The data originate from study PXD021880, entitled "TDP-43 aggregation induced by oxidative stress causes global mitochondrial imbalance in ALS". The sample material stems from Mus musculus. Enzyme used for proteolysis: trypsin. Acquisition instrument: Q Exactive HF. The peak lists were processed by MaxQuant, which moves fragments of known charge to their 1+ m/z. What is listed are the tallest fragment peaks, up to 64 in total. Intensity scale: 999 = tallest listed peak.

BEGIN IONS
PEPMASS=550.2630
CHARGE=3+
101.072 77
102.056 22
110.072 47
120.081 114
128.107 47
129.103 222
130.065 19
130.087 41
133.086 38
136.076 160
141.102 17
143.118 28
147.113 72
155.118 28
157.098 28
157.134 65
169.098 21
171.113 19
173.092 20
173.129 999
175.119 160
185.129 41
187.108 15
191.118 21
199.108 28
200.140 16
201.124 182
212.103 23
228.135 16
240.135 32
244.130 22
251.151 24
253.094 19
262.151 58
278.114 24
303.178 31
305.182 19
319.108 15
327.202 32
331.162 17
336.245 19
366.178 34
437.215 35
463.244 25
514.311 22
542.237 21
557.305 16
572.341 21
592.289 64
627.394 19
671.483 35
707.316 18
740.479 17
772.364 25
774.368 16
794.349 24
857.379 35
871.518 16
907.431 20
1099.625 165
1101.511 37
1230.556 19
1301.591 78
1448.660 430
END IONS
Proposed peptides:
1) TVFAEH(cam)ISDEC(cam)KR (favoured)
2) TVFAE(cam)HISDEC(cam)KR (outside chance)
The fragments leave the site open.
What each peak is for the leading candidate:
175.119  y1
463.244  y3
592.289  y4
707.316  y5
794.349  y6
907.431  y7
1101.511  y8
1230.556  y9
1301.591  y10
1448.660  y11
774.368  y12^2
201.124  b2
173.129  a2
437.215  int(EH(cam)I)
542.237  int(FAEH(cam))
102.056  immonium E
110.072  immonium H
120.081  immonium F